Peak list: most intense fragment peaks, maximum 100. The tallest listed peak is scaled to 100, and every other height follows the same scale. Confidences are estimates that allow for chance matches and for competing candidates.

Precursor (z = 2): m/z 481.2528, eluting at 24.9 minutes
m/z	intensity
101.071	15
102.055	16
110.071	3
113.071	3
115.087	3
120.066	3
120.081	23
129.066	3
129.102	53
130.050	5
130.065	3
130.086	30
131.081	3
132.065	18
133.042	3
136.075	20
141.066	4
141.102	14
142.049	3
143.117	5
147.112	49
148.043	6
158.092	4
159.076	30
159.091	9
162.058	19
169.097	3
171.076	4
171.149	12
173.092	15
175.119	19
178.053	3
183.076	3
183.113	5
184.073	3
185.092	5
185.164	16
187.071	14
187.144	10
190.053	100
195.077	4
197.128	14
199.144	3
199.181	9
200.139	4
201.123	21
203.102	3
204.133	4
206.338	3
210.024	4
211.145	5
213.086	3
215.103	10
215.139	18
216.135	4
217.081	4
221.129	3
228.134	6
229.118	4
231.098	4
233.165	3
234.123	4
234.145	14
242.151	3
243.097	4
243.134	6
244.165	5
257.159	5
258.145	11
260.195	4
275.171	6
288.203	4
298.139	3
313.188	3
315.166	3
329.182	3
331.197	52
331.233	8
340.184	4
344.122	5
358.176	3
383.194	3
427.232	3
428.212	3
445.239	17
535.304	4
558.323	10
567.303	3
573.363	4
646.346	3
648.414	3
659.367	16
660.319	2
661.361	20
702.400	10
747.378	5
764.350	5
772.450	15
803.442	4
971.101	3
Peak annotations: y1-H2O = 129.10 | y1-NH3 = 130.09 | y1 = 147.11 | a1 = 162.06 | b1 = 190.05 | y2-H2O = 216.14 | y2 = 234.15 | y3-H2O = 313.19 | int. TIN = 329.18 | y3 = 331.20 | b3-CH4SO = 340.18 | y4-H2O = 427.23 | y4-NH3 = 428.21 | y4 = 445.24 | y5 = 558.32 | y6 = 659.37 | y7 = 772.45
Peptide matches:
1) [+42.0106]-M[+15.9949]LTINPSK [very high]
Bonds covered: 7 of 7
Protein's organism: Homo sapiens

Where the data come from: In terms of species, the sample is from Homo sapiens. Sample details: run type: fraction series; material: post-mortem brain tissue; clinical group: dementia; fraction: ERLIC fraction 07. The sample was digested using trypsin. Precursor fragmentation: HCD.